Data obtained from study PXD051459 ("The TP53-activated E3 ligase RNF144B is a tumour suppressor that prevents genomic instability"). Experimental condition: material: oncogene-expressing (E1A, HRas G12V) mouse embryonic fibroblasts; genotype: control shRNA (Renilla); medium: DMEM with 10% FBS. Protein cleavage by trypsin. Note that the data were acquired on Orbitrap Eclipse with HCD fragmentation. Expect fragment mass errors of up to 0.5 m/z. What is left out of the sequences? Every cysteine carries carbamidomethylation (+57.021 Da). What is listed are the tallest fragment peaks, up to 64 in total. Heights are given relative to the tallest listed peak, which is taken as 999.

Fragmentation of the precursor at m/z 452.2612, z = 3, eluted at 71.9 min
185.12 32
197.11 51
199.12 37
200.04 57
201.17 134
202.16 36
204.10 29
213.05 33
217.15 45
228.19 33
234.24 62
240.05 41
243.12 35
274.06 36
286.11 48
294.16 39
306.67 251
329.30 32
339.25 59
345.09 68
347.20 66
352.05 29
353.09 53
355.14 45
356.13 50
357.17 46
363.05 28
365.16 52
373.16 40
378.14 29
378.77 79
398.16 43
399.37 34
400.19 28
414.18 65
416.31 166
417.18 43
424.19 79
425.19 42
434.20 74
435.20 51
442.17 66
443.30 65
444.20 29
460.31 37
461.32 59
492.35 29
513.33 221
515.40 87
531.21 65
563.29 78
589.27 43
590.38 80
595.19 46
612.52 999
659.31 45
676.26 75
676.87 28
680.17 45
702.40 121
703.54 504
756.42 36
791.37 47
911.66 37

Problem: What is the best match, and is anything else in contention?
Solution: SADAVSVIPVLQR
Confidence: very high

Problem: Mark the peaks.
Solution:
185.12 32 unknown
197.11 51 unknown
199.12 37 unknown
200.04 57 unknown
201.17 134 unknown
202.16 36 unknown
204.10 29 unknown
213.05 33 unknown
217.15 45 unknown
228.19 33 unknown
234.24 62 unknown
240.05 41 unknown
243.12 35 unknown
274.06 36 b3
286.11 48 unknown
294.16 39 unknown
306.67 251 b7-H2O²⁺ or y5²⁺
329.30 32 unknown
339.25 59 unknown
345.09 68 b4
347.20 66 unknown
352.05 29 unknown
353.09 53 unknown
355.14 45 unknown
356.13 50 unknown
357.17 46 unknown
363.05 28 unknown
365.16 52 unknown
373.16 40 unknown
378.14 29 unknown
378.77 79 unknown
398.16 43 unknown
399.37 34 unknown
400.19 28 unknown
414.18 65 unknown
416.31 166 y3
417.18 43 y3 iso1
424.19 79 unknown
425.19 42 unknown
434.20 74 unknown
435.20 51 unknown
442.17 66 unknown
443.30 65 unknown
444.20 29 unknown
460.31 37 unknown
461.32 59 unknown
492.35 29 unknown
513.33 221 b6-H2O
515.40 87 y4
531.21 65 b6
563.29 78 unknown
589.27 43 unknown
590.38 80 unknown
595.19 46 unknown
612.52 999 y5
659.31 45 unknown
676.26 75 unknown
676.87 28 unknown
680.17 45 unknown
702.40 121 unknown
703.54 504 unknown
756.42 36 unknown
791.37 47 unknown
911.66 37 y8

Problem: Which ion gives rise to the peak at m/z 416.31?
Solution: The signal at m/z 416.31 corresponds to y3, namely the last 3 residues (LQR), charge 1+.

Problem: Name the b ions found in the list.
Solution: b3, b4 and b6.